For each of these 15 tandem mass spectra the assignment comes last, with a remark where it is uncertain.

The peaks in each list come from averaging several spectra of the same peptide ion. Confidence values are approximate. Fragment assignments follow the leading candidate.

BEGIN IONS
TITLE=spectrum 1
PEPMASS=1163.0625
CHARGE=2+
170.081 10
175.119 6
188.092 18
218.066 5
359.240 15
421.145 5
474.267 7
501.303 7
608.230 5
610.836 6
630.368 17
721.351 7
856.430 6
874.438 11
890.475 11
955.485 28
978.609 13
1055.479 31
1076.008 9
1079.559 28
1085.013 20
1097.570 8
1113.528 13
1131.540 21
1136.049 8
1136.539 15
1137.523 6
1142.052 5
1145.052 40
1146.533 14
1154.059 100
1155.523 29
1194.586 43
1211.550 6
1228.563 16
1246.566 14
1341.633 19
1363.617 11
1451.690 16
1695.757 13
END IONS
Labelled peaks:
mz,ion
175.12,y1 +R
359.24,y3 +AL
474.27,y4 +D
630.37,y5 +R
874.44,y7 +ED
1131.54,y10 +AAD
1246.57,y11 +N(deam)
1079.56,b12
1194.59,b13 +N(deam)
1451.69,b16 +AAD
1695.76,b18 +ED
1076.01,b22++
856.43,y7-H2O
1113.53,y10-H2O
1228.56,y11-H2O
1154.06,parent-H2O++
Possible identities:
1. GLGAGANPEVGRN(deam)AADEDRDALR [90%]
Intensity explained: 51%

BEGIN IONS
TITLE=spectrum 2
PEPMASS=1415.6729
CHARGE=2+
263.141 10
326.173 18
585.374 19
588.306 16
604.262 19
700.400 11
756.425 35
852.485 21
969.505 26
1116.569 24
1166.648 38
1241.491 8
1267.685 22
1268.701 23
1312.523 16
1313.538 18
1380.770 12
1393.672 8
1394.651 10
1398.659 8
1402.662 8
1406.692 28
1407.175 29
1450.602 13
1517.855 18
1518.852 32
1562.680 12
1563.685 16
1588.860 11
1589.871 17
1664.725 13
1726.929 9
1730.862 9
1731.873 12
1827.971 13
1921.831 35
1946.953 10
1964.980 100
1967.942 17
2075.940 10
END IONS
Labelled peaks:
mz,ion
756.43,y6
1166.65,y10
1267.69,y11 +T
1380.77,y12 +L
1517.86,y13 +H
1588.86,y14 +A
1313.54,b12
1450.60,b13 +H
1563.69,b14 +L
1664.73,b15 +T
852.49,y7-NH3
1406.69,parent-H2O++
1407.18,parent-NH3++
1268.70,y11 M+1
1518.85,y13 M+1
1589.87,y14 M+1
Possible identities:
1. GPN(deam)MMIDEDTHAHLTPEAIPELLER [90%]
Intensity explained: 45%

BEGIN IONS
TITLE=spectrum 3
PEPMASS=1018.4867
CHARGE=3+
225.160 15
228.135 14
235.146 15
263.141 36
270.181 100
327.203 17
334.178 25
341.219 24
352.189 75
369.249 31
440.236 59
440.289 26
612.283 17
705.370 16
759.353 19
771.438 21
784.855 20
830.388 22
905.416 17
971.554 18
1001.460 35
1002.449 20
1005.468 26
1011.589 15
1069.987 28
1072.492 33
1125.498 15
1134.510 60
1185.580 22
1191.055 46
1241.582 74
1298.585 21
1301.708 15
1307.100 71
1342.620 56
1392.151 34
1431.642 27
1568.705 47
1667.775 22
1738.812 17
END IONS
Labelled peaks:
mz,ion
440.24,y4
612.28,y6 +GD
759.35,y7 +F
830.39,y8 +A
1002.45,y10 +GN(deam)
270.18,b3 +GVI
369.25,b4 +V
440.29,b5 +A
1241.58,b25-NH3++
1431.64,b29-NH3++
Possible identities:
1. GVIVAMTLEEAEAAVHDMLAGN(deam)AFGDAGHR [90%]
Intensity explained: 31%

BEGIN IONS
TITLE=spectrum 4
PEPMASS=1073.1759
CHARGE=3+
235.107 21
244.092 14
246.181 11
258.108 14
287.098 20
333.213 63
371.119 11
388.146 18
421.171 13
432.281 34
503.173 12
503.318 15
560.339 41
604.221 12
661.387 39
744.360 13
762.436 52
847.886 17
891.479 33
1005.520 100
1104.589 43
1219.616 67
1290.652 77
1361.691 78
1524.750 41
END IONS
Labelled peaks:
mz,ion
246.18,y2 +VK
333.21,y3 +S
432.28,y4 +V
503.32,y5 +A
560.34,y6 +G
661.39,y7 +T
762.44,y8 +T
891.48,y9 +E
1005.52,y10 +N
1104.59,y11 +V
1219.62,y12 +D
1290.65,y13 +A
1361.69,y14 +A
1524.75,y15 +Y
287.10,b3 +GND
388.15,b4 +T
503.17,b5 +D
604.22,b6 +T
371.12,b4-NH3
235.11,int YA
244.09,int NE
258.11,int AAD
421.17,int YAAD
Possible identities:
1. GNDTDTYALKDTNGNLYAADVNETTGAVSVK [99%]
Intensity explained: 96%

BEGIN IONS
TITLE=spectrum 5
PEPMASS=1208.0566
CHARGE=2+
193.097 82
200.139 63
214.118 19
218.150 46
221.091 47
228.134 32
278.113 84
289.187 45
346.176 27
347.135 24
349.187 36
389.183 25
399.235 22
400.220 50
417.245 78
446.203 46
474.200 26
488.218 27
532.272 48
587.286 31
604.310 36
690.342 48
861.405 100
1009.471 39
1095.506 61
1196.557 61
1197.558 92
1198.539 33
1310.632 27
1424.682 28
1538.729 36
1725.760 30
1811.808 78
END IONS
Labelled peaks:
mz,ion
218.15,y2 +AK
289.19,y3 +A
417.25,y4 +Q
532.27,y5 +D
690.34,y7 +SA
861.41,y9 +GN
1095.51,y11 +SF
1196.56,y12 +T
1424.68,y14 +N(deam)I
1811.81,y18
221.09,b2 +GY
278.11,b3 +G
604.31,b6 +VNI
1725.76,b17
200.14,y2-H2O
399.24,y4-H2O
400.22,y4-NH3
474.20,b5-NH3
587.29,b6-NH3
193.10,a2
214.12,int VN
228.13,int NI
Possible identities:
1. GYGVNISGENN(deam)ITSFGNSADQAAK [80%]
2. GYGVNISGEN(deam)NITSFGNSADQAAK [15%]
The site of the modification is ambiguous.

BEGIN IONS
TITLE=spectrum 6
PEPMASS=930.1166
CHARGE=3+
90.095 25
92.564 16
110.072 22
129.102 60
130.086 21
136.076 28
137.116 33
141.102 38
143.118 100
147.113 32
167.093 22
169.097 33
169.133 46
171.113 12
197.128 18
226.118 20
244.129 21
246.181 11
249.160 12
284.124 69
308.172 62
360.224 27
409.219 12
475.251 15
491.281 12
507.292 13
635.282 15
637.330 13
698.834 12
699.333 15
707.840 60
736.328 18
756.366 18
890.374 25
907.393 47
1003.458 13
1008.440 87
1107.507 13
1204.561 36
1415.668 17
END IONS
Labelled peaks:
mz,ion
147.11,y1 +K
246.18,y2 +V
360.22,y3 +N
475.25,y4 +D
635.28,y5 +C(cam)
736.33,y6 +T
907.39,y8 +GN
1008.44,y9 +T
1107.51,y10 +V
1204.56,y11 +P
171.11,b2 +GI
129.10,y1-H2O
130.09,y1-NH3
143.12,a2
284.12,int PAD
Possible identities:
1. GIPADKISARGMGESNPVTGNTC(cam)DNVK [90%]
Intensity explained: 48%

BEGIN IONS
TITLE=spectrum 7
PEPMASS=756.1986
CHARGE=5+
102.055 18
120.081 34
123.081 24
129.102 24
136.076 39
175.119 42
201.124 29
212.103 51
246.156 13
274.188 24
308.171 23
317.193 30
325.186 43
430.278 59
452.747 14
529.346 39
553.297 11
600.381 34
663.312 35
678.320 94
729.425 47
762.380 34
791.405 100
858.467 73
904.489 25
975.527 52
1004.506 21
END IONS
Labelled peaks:
mz,ion
175.12,y1 +R
246.16,y2 +A
317.19,y3 +A
430.28,y4 +L
529.35,y5 +V
600.38,y6 +A
729.43,y7 +E
858.47,y8 +E
308.17,b3 +HGL
678.32,b7
791.41,b8 +I
904.49,b9 +I
452.75,b9++
975.53,b10 +A
212.10,int PN
325.19,int PNL
553.30,int PNLVE
102.06,Imm-E
Possible identities:
1. HGLPASDIIAPNLVELEILC(cam)EHAVNNVEEAVLAAR [90%]
Intensity explained: 74%

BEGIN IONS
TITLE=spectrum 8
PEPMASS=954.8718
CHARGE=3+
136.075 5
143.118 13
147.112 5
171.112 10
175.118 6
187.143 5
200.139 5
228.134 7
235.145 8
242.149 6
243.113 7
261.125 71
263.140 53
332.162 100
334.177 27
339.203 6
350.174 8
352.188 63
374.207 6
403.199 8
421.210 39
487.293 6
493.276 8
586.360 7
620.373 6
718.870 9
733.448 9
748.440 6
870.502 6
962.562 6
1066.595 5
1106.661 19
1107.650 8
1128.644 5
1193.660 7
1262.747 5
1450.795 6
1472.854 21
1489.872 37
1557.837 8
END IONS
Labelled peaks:
mz,ion
147.11,y1 +K
493.28,y4 +KM(ox)A
339.20,y6++ +AI
748.44,y7 +A
962.56,y9 +TL
171.11,b2 +GI
242.15,b3 +A
1557.84,b15
200.14,y2-H2O
1128.64,y11-CH4SO
143.12,a2
Possible identities:
1. GIAN(deam)SILIKFNQIGSLTETLAAIKM(ox)AK [50%]
2. GIANSILIKFN(deam)QIGSLTETLAAIKM(ox)AK [40%]
The site of the modification is ambiguous.

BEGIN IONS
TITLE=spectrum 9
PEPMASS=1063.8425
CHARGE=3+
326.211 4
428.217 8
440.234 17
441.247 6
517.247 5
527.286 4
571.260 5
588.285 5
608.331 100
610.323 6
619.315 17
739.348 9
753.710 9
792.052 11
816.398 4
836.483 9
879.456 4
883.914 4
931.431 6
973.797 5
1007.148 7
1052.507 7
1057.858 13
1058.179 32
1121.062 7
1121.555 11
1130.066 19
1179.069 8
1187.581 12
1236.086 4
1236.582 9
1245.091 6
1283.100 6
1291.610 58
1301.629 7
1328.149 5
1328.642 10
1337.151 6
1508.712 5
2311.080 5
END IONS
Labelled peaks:
mz,ion
608.33,y5
879.46,y7 +RD
440.23,y7++
619.32,y10++ +RSD
1130.07,y20++
1187.58,y21++ +D
1245.09,y22++ +D
1301.63,y23++ +L
1337.15,y24++ +A
1007.15,y27+++ +TNM
517.25,b5
588.29,b6 +A
816.40,b8 +LD
931.43,b9 +D
2311.08,b22
1291.61,b24++ +RD
1121.06,y20-H2O++
1121.56,y20-NH3++
1179.07,y21-NH3++
1236.09,y22-H2O++
1236.58,y22-NH3++
1328.15,y24-H2O++
1328.64,y24-NH3++
571.26,b6-NH3
1283.10,b24-NH3++
1058.18,parent-NH3+++
Possible identities:
1. GLTNMALDDSALQGFFGVDRSDRDPQHAR [90%]
Intensity explained: 79%

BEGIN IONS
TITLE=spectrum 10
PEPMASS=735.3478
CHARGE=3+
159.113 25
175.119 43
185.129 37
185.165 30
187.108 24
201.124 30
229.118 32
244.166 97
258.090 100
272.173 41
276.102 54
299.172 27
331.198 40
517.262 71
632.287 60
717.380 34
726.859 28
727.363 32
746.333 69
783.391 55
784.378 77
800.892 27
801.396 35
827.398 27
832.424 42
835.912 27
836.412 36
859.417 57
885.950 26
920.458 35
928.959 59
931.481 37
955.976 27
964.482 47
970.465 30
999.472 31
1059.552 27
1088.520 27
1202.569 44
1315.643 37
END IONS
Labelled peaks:
mz,ion
244.17,y2 +PK
331.20,y3 +S
517.26,y5 +GE
632.29,y6 +N(deam)
746.33,y7 +N
859.42,y8 +L
1088.52,y10 +TQ
727.36,y13++ +HLN(deam)
800.89,y14++ +F
836.41,y15++ +A
885.95,y16++ +V
276.10,b3 +GSM
970.47,y9-NH3
827.40,y15-H2O++
920.46,y17-H2O++
955.98,y18-H2O++
258.09,b3-H2O
159.11,int SV-CO
187.11,int SV
201.12,int LN(deam)-CO
229.12,int LN(deam)
801.40,y14++ M+1
Possible identities:
1. GSMASVAFHLN(deam)TQLNN(deam)GESPK [98%]
Intensity explained: 57%

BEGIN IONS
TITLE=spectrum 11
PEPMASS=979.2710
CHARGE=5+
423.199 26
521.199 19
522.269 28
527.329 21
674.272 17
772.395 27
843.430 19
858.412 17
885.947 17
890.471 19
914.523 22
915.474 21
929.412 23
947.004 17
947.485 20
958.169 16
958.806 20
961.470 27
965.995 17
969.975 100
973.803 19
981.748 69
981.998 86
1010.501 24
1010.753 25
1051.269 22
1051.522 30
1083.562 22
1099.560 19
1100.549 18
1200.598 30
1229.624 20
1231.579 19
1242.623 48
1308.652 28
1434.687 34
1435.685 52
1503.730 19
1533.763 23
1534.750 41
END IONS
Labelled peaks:
mz,ion
1242.62,y11
1083.56,y19++
1200.60,y32+++
1308.65,y36+++
521.20,b5
1010.50,y18-H2O++
674.27,b7-NH3
Possible identities:
1. GYDNAGLYDPAGVGGTHVM(ox)YVLHHADKPN(deam)LYHGLPENPEISETVK [55%]

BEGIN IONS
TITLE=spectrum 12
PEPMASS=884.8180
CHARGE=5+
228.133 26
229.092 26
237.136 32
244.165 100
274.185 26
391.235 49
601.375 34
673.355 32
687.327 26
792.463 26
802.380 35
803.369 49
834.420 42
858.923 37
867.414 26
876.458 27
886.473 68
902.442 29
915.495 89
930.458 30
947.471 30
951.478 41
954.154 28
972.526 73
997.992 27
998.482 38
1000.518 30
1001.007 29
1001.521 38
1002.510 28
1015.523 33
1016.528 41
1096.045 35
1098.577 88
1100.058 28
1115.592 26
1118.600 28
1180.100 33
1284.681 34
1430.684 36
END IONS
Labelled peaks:
mz,ion
274.19,y2 +VR
673.36,y6
687.33,y11++
802.38,y13++ +TE
858.92,y14++ +I
915.50,y15++ +L
1000.52,y17++ +VA
1098.58,y19++ +PV
1180.10,y20++ +Y
237.14,b2 +HV
1001.01,y17++ M+1
1001.52,y17++ M+2
Possible identities:
1. HVANM(ox)ENAN(deam)STEFVPDC(cam)KYPVVALITEWRDENGNVEVR [35%]
2. HVAN(deam)M(ox)ENANSTEFVPDC(cam)KYPVVALITEWRDENGNVEVR [30%]
3. HVANM(ox)EN(deam)ANSTEFVPDC(cam)KYPVVALITEWRDENGNVEVR [20%]
The site of the modification is ambiguous.

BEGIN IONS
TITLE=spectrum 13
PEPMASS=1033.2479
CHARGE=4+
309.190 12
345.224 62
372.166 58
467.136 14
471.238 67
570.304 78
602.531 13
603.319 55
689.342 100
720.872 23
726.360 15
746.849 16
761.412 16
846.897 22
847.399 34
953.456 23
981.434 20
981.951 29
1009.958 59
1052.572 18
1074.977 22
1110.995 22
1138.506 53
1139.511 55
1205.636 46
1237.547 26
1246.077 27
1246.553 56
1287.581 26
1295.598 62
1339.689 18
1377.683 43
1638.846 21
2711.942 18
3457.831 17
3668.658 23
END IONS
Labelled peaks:
mz,ion
345.22,y3 +AVR
1205.64,y11
603.32,y11++
1377.68,y13 +GD
689.34,y13++
746.85,y14++ +N(deam)
846.90,y16++ +AE
981.43,y19++ +GPD
1009.96,y20++ +G
1138.51,y23++ +GAE
1246.55,y25++ +N(deam)T
372.17,b3 +GWQ
471.24,b4 +V
570.30,b5 +V
1052.57,b10
1339.69,b13 +ATD
720.87,b14++ +T
1638.85,b16 +VV
1237.55,y25-H2O++
1287.58,y26-NH3++
761.41,b15-H2O++
847.40,y16++ M+1
981.95,y19++ M+1
Possible identities:
1. GWQVVKPGTVATDTVVN(deam)TGAEGGPDAEN(deam)GDTGQFVRGDAVR [90%]
Intensity explained: 74%

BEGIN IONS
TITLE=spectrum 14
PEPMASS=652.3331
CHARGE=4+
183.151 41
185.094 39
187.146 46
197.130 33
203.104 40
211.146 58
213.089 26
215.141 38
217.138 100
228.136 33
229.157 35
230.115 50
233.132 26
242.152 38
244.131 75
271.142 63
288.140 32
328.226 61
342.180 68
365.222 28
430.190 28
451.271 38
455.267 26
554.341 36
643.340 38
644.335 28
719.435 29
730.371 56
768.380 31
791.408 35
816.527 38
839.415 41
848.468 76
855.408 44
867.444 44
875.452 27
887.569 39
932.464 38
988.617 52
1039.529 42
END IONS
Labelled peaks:
mz,ion
451.27,y3 +YLR
855.41,y7
932.46,y15++
1039.53,y17++ +TL
288.14,b3 +GVM
791.41,y7-CH4SO
Possible identities:
1. GVMLQTLDSLWKEHLAAM(ox)DYLR [45%]
2. GVMLQTLDSLW(ox)KEHLAAMDYLR [10%]
The site of the modification is ambiguous.

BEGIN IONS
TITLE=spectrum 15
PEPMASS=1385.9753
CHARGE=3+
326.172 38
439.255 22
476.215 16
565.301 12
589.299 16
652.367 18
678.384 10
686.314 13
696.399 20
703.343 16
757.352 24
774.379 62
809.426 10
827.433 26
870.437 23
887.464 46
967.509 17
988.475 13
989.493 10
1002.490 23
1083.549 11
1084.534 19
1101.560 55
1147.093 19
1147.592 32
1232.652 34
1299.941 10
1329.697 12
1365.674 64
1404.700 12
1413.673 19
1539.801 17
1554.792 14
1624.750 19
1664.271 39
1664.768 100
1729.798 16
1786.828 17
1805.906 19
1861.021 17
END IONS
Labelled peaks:
mz,ion
652.37,y6
967.51,y9 +SID
1365.67,y12 +PWD
696.40,b7
827.43,b8 +M
1786.83,b17
565.30,b6-H2O
678.38,b7-H2O
809.43,b8-H2O
326.17,int PDI
439.26,int PDII
Possible identities:
1. GVTPDIIMPTGN(deam)EETETGEKFEDN(deam)ALPWDSIDAATYVK [60%]

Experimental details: Sample organism: Escherichia coli. For these spectra the fragmentation method was HCD.